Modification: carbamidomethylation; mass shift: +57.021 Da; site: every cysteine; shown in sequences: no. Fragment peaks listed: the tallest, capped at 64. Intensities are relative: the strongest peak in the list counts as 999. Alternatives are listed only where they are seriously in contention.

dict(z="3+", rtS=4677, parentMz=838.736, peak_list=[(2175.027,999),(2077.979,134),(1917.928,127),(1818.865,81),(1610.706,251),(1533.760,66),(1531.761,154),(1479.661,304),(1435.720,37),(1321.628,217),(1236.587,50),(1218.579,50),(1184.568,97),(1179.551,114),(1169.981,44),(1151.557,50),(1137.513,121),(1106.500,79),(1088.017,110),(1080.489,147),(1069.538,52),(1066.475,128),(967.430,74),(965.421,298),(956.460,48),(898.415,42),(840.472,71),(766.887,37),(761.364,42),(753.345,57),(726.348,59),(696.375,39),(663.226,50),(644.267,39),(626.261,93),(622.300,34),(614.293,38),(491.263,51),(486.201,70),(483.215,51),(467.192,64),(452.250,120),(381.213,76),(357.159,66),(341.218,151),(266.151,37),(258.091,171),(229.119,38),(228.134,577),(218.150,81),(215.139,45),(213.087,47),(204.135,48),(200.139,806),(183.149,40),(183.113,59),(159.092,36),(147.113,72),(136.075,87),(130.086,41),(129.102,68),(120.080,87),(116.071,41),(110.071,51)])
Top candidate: IEQGWFGFDVVVATPDMMGMVGK, firm, 99%
PTMs: none | Calculated mass: 2513.1793 Da | Share of listed intensity explained: 25% | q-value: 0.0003 | Precursor neutral mass: 2513.186 Da | Order taken from the database: I1-W5, G7-D9, P15-D16, G19-V21
Peaks accounted for: 965.421 y9+, 1531.761 b14-H2O+, 1080.489 b9+, 1066.475 y10+, 1137.513 y11+, 1179.551 b10+, 120.080 Imm-F, 147.113 y1+, 129.102 y1-H2O+, 467.192 int. FGFD, 753.345 y7+, 491.263 y5+, 483.215 y9++, 1151.557 a10+, 1218.579 y12-H2O+, 1236.587 y12+, 663.226 int. PDMMGM, 204.135 y2+, 215.139 a2+, 761.364 b6+, 130.086 y1-NH3+, 614.293 b5+, 159.092 Imm-W, 622.300 y6+

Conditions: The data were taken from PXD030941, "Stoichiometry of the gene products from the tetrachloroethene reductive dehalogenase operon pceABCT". Proteins were proteolysed with trypsin. Acquired on Orbitrap Exploris 480.